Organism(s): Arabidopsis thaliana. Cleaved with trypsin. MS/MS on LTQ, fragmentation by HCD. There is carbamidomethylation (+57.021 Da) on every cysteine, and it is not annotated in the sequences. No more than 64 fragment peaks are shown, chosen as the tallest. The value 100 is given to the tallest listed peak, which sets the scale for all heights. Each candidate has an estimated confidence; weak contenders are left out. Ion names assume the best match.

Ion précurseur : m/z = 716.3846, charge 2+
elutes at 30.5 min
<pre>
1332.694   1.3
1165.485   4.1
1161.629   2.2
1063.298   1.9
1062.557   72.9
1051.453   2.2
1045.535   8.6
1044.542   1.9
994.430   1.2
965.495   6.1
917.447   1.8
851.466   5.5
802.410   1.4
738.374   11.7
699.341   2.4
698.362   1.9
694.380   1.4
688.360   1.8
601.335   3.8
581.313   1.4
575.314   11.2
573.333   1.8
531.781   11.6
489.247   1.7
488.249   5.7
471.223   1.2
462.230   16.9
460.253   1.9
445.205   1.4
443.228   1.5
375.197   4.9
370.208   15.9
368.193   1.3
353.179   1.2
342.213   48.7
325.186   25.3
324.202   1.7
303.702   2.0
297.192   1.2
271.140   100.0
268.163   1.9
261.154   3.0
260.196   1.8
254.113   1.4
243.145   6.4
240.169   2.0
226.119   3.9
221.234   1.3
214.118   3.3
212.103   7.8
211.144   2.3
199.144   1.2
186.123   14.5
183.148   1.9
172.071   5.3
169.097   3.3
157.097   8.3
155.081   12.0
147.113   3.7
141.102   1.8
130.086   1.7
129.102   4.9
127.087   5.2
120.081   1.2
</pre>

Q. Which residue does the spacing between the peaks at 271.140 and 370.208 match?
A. Observed 99.068, residue mass 99.068, matched to valine (V).

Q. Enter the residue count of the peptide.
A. Its length is 13 residues.

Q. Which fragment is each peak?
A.
147.113,y1 +K
261.154,y2 +N
375.197,y3 +N
462.230,y4 +S
575.314,y5 +L
738.374,y6 +Y
851.466,y7 +L
965.495,y8 +N
1062.557,y9 +P
531.781,y9^2+
1161.629,y10 +V
1332.694,y12 +GN
157.097,b2 +VG
271.140,b3 +N
370.208,b4 +V
694.380,b7 +PNL
130.086,y1-17
445.205,y4-17
1044.542,y9-18
1045.535,y9-17
254.113,b3-17
353.179,b4-17
129.102,a2
243.145,a3
342.213,a4
172.071,GN internal
186.123,NV-28 internal
212.103,PN internal
214.118,NV internal
325.186,PNL internal
368.193,GNVP internal
488.249,PNLY internal
601.335,PNLYL internal

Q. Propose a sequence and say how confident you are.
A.
- VGNVPNLYLSNNK, very high

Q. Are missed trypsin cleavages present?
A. Zero missed sites.

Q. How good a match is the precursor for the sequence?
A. The error is +2.0 ppm, given a calculated m/z of 716.3832.

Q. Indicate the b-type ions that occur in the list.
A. b2, b3, b4 and b7.

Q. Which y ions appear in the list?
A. y1, y2, y3, y4, y5, y6, y7, y8, y9, y10 and y12.